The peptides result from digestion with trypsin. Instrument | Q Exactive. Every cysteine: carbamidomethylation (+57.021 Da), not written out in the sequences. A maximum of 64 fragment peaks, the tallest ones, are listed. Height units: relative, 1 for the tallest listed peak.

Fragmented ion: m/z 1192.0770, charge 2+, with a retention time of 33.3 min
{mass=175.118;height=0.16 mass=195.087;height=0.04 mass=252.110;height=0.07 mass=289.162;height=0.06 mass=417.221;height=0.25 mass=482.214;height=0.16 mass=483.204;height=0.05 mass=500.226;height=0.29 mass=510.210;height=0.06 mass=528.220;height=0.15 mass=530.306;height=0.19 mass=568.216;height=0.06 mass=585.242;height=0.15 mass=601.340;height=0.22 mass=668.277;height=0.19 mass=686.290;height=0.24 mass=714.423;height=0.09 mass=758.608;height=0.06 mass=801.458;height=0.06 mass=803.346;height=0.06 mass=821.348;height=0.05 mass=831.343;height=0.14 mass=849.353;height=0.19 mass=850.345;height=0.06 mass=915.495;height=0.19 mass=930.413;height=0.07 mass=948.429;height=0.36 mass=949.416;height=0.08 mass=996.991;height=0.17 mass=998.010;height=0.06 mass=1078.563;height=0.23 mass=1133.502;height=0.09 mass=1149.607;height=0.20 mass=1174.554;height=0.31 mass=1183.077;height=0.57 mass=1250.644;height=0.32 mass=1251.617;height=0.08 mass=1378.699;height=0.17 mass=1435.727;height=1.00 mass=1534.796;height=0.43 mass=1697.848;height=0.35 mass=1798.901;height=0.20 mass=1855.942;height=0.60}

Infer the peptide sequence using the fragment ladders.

For precursor m/z 1192.0770 and charge 2+: neutral mass 2382.139 Da.

We read the y series from the C-terminus, starting from water plus a proton (19.018):
y1 175.118: +156.100 = R
y2 289.162: +114.044 = N
y3 417.221: +128.059 = Q
y4 530.306: +113.085 = L/I
y5 601.340: +71.034 = A
y6 714.423: +113.083 = L/I
y7 801.458: +87.035 = S
y8 915.495: +114.037 = N
y9 1078.563: +163.068 = Y
y10 1149.607: +71.044 = A
y11 1250.644: +101.037 = T
y12 1378.699: +128.055 = Q
y13 1435.727: +57.028 = G
y14 1534.796: +99.069 = V
y15 1697.848: +163.052 = Y
y16 1798.901: +101.053 = T
y17 1855.942: +57.041 = G
From the final y ion to the whole peptide (MH+): 527.20 = an unresolved gap

b ions, from the N-terminus, starting at a proton (1.007):
b 528.220: +527.213 = an unresolved gap
b 585.242: +57.022 = G
b 686.290: +101.048 = T
b 849.353: +163.063 = Y
b 948.429: +99.076 = V
b 1133.502: +185.073 = a gap consistent with A + N, or G + Q

The steps fix [527.213 Da]GTYVGQTAYNSLALQNR, where a mass stands for residues that they leave open. Mass does not tell L from I, so L stands for either.

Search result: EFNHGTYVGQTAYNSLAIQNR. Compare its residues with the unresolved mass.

527.213 = EFNH (calculated 527.213)
Calculated mass 2382.135 Da; observed 2382.139 Da.

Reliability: 99%
What each peak is: y1 = 175.118, y2 = 289.162, y3 = 417.221, y4 = 530.306, y5 = 601.340, y6 = 714.423, y7 = 801.458, y8 = 915.495, y9 = 1078.563, y10 = 1149.607, y11 = 1250.644, y12 = 1378.699, y13 = 1435.727, y14 = 1534.796, y15 = 1697.848, y16 = 1798.901, y17 = 1855.942, y18++ = 996.991, b4 = 528.220, b5 = 585.242, b6 = 686.290, b7 = 849.353, b8 = 948.429, b10 = 1133.502, b4-H2O = 510.210, b5-NH3 = 568.216, b6-H2O = 668.277, b7-H2O = 831.343, b8-H2O = 930.413, a4 = 500.226, precursor-H2O++ = 1183.077, internal HG = 195.087, internal NH = 252.110